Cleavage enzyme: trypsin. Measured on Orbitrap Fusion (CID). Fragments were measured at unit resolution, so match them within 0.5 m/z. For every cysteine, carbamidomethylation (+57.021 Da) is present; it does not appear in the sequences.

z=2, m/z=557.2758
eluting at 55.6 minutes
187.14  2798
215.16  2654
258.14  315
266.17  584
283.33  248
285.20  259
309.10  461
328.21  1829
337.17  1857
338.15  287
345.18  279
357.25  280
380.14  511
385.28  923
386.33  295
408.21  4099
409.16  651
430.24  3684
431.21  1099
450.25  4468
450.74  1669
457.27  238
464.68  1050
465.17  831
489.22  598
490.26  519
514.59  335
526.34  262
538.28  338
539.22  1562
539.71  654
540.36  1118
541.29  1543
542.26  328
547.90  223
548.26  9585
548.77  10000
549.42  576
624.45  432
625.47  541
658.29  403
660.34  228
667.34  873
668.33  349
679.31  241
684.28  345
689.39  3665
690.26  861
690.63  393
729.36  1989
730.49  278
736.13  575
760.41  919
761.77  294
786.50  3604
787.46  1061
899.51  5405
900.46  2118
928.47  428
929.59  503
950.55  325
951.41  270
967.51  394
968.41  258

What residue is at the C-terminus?
Lysine (K).

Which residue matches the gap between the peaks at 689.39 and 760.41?
Taking the difference yields 71.02, in agreement with alanine (A), residue mass 71.04.

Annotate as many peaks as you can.
precursor-H2O^2+: 548.77
b5-NH3: 408.21
y3: 430.24
y5: 689.39
b4-NH3: 337.17
b6-NH3: 539.22
y4-NH3: 541.29
y3 isotope: 431.21
y8^2+: 464.68
y6: 760.41
b7-NH3: 667.34
y5 isotope: 690.26
b5-NH3 isotope: 409.16
b3-NH3: 266.17
y8: 928.47
b9: 967.51
b7-NH3 isotope: 668.33
b7: 684.28
b6-H2O: 538.28
y4-NH3 isotope: 542.26
b9-NH3: 950.55
b3: 283.33

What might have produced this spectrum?
QGPAAMQPWK
Probability correct: 99%
Lower-ranked matches: none

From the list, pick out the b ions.
b3, b7 and b9.

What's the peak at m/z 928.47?
m/z 928.47 corresponds to y8, i.e. the last 8 residues (PAAMQPWK), charge 1+.

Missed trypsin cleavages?
None.